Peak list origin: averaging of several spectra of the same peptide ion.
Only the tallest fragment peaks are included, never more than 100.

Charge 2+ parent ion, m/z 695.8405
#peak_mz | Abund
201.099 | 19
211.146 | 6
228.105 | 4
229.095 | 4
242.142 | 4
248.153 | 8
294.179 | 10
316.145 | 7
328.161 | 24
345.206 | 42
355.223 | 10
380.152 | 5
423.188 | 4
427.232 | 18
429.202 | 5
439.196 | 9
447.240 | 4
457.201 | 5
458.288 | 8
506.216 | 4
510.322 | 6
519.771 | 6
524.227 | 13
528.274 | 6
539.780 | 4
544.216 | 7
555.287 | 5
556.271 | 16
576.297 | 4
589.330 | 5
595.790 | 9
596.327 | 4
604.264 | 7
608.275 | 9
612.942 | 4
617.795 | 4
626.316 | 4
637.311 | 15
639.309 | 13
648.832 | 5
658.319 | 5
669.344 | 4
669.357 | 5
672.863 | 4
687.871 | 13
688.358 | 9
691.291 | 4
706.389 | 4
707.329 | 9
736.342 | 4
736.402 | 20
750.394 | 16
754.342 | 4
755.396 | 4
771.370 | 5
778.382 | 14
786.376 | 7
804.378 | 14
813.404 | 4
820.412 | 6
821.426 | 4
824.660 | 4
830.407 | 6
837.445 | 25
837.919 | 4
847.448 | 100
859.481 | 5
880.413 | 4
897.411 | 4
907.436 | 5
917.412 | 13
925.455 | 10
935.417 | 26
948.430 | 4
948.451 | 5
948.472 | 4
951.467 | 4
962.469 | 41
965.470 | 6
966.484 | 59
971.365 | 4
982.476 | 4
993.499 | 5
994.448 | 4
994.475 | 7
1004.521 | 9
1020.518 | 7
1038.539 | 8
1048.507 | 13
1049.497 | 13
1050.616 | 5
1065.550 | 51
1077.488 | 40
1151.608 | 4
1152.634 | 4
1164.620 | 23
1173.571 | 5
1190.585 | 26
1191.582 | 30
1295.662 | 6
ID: AELDDPLLDDFK (0.99)
Formula: C62H95N13O23
Bond coverage: 9 of 11
Order not shown by the fragments: A1-E2, F11-K12
Ions assigned: 294.179 y2+ +FK; 524.227 y4+ +DD; 637.311 y5+ +L; 750.394 y6+ +L; 847.448 y7+ +P; 962.469 y8+ +D; 1077.488 y9+ +D; 1190.585 y10+ +L; 595.790 y10++; 429.202 b4+; 544.216 b5+ +D; 754.342 b7+ +PL; 982.476 b9+ +LD; 506.216 y4-H2O+; 830.407 y7-NH3+; 1173.571 y10-NH3+; 736.342 b7-H2O+; 1191.582 y10+ iso1

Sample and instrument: The sample was sourced from Zea mays. The peptide ions were fragmented by CID.